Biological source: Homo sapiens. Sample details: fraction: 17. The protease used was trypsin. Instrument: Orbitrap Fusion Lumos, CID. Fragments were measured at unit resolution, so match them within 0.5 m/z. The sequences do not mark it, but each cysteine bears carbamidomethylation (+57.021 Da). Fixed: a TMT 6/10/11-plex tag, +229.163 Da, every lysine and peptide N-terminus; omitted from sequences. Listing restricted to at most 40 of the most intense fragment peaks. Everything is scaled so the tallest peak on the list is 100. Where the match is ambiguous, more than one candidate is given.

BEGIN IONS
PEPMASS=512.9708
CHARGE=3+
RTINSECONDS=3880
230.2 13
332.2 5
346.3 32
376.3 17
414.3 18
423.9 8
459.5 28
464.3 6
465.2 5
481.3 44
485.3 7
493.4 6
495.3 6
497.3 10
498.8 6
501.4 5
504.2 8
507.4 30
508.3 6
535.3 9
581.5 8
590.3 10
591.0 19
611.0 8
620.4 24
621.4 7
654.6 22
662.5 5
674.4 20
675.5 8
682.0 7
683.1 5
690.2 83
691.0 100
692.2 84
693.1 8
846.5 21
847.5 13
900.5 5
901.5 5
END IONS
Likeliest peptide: SFARPELMK
Reliability: high, 99%
PTMs: only the fixed ones
Molecular formula: C64[13C]8H119N15[15N]2O17S
Precursor error: +0.4 ppm
Bond coverage: 6 of 8
Protein's organism: Homo sapiens
Precursor neutral mass: 1535.891 Da
Residues the ladder does not order: P5-E6, L7-M8
Fragment annotation:
346.3,b4++
376.3,y1
423.9,y5++
459.5,b6++
464.3,b2
507.4,y2 or a3
535.3,b3
581.5,b8++
611.0,y8++
620.4,y3
621.4,y3 M+1
674.4,b4-NH3
675.5,b4-NH3 M+1
846.5,y5
847.5,y5 M+1
900.5,b6-NH3